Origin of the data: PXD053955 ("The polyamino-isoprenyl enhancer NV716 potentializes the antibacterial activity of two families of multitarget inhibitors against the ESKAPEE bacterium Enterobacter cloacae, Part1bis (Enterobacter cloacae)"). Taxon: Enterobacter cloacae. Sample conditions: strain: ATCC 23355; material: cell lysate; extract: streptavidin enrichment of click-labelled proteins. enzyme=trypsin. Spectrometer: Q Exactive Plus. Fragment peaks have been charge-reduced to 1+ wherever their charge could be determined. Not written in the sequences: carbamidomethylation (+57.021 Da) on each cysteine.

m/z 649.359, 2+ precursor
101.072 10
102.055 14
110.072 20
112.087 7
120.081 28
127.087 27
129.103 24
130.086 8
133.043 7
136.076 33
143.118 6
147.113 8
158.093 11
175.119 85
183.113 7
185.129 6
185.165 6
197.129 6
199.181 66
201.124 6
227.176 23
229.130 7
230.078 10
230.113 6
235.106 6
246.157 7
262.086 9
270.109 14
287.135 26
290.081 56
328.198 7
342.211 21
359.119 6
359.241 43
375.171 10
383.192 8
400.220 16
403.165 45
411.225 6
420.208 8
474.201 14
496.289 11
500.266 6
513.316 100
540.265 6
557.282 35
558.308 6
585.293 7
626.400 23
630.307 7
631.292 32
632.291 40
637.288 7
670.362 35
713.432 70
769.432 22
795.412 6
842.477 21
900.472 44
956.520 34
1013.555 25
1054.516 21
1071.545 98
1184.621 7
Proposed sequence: LLDNESLPLQR, 99%
Modified residues: none
Chemical formula: C56H96N16O19
Calculated monoisotopic mass: 1296.7038 Da
Ion assignments: y1 (175.119), y4 (513.316), y5 (626.400), y6 (713.432), y7 (842.477), y8 (956.520), y9 (1071.545), y10 (1184.621), b2 (227.176), b5 (585.293), y1-NH3 (158.093), y4-NH3 (496.289), y9-NH3 (1054.516), a2 (199.181), SL-H2O internal (183.113), SL internal (201.124), DN internal (230.078), DNE internal (359.119), imm(Q) (101.072), imm(E) (102.055), imm(R-NH3) (112.087)